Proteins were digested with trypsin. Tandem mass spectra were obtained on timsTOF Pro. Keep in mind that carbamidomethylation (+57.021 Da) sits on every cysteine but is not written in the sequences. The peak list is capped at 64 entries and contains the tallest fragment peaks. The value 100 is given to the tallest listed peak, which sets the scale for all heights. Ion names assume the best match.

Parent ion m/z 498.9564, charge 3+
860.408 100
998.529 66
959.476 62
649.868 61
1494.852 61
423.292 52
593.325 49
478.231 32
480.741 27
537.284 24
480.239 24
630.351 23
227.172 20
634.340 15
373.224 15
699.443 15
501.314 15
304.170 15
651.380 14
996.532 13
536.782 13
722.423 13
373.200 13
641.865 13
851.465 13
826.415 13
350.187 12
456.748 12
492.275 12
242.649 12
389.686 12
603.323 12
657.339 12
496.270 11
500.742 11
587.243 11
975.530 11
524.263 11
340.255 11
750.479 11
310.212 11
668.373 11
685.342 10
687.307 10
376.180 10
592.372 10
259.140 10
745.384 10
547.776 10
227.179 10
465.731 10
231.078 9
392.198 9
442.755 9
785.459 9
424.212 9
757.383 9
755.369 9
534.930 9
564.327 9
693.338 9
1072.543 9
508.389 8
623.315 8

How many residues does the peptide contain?
13 residues.

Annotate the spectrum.
373.224: y3 +PTR | 501.314: y4 +K | 630.351: y5 +E | 745.384: y6 +D | 373.200: y6++ | 860.408: y7 +D | 959.476: y8 +V | 480.239: y8++ | 1072.543: y9 +I | 536.782: y9++ | 593.325: y10++ +L | 649.868: y11++ +L | 310.212: b3 +PVL | 423.292: b4 +L | 750.479: b7 +IVD | 259.140: y2-NH3 | 242.649: y4-NH3++ | 1494.852: prec | 480.741: y8++ isotope

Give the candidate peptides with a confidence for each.
PVLLIVDDEKPTR (confidence 99%)